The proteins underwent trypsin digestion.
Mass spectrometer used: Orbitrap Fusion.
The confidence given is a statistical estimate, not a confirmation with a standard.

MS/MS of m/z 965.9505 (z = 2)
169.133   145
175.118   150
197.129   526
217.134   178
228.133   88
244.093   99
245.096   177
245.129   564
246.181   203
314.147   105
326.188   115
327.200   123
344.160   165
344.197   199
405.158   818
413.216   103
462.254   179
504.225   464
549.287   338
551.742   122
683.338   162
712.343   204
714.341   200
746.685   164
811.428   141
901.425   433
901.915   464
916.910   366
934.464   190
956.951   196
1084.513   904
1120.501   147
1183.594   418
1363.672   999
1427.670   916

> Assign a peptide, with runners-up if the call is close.
VPFC[+57.0215]PM[+15.9949]VGSEVYSSEVK
Confidence: very strong, 99%

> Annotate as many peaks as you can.
y2 +VK	246.181
y4 +SE	462.254
y5 +S	549.287
y6 +Y	712.343
y7 +V	811.428
y10 +GSE	1084.513
y11 +V	1183.594
y13 +PM[+15.9949]	1427.670
y13++	714.341
b2 +VP	197.129
b3 +F	344.197
b4 +C[+57.0215]	504.225
b10	1120.501
y13-CH4SO	1363.672
b3-H2O	326.188
a2	169.133
precursor-H2O++	956.951
PF-CO internal	217.134
PM[+15.9949] internal	245.096
PF internal	245.129
PFC[+57.0215] internal	405.158

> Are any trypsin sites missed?
No site was missed.